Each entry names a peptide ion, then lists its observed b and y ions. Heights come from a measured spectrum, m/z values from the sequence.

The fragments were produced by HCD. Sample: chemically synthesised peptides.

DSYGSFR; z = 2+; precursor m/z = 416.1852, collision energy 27
175.12, 5 y_1
203.07, 14 b_2
315.16, 10 y_5(2+)
322.19, 3 y_2
358.67, 1 y_6(2+)
409.22, 13 y_3
423.15, 1 b_4
466.24, 100 y_4
629.30, 59 y_5
716.34, 3 y_6

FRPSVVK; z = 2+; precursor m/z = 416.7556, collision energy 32
147.11, 49 y_1
244.63, 2 b_4(2+)
246.18, 14 y_2
265.17, 1 y_5(2+)
294.17, 2 b_5(2+)
304.18, 15 b_2
343.22, 1 y_6(2+)
343.70, 1 b_6(2+)
345.25, 1 y_3
401.23, 1 b_3
432.28, 1 y_4
488.26, 23 b_4
529.33, 11 y_5
587.33, 100 b_5
685.44, 1 y_6
686.40, 41 b_6

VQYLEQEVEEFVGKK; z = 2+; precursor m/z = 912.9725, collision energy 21
147.11, 9 y_1
332.23, 20 y_3
391.20, 28 b_3
431.30, 8 y_4
504.28, 12 b_4
578.37, 13 y_5
633.32, 16 b_5
707.41, 16 y_6
717.88, 5 y_12(2+)
761.38, 9 b_6
799.41, 100 y_13(2+)
836.45, 20 y_7
863.44, 15 y_14(2+)
890.43, 15 b_7
935.52, 17 y_8
989.49, 13 b_8
1064.56, 24 y_9
1118.54, 9 b_9
1192.62, 27 y_10
1247.58, 9 b_10
1321.66, 40 y_11
1394.65, 7 b_11
1434.75, 26 y_12
1493.72, 11 b_12
1597.81, 39 y_13

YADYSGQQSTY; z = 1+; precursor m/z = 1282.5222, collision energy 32
182.08, 7 y_1
235.11, 18 b_2
283.13, 9 y_2
350.13, 100 b_3
498.22, 8 y_4
513.20, 12 b_4
600.23, 22 b_5
657.25, 11 b_6
785.31, 17 b_7
913.37, 6 b_8

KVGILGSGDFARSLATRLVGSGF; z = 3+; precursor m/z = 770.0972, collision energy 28
166.09, 5 y_1
223.11, 2 y_2
228.17, 10 b_2
285.19, 2 b_3
367.16, 1 y_4
398.28, 9 b_4
466.23, 1 y_5
511.36, 8 b_5
568.38, 1 b_6
601.34, 1 b_12(2+)
667.88, 1 y_13(2+)
701.40, 1 b_14(2+)
735.41, 1 y_7
741.41, 31 y_14(2+)
827.44, 11 y_16(2+)
827.46, 11 b_9
836.46, 1 y_8
870.96, 8 y_17(2+)
899.47, 51 y_18(2+)
907.50, 3 y_9
956.01, 58 y_19(2+)
1012.55, 8 y_20(2+)
1041.06, 100 y_21(2+)
1090.59, 41 y_22(2+)
1107.62, 2 y_11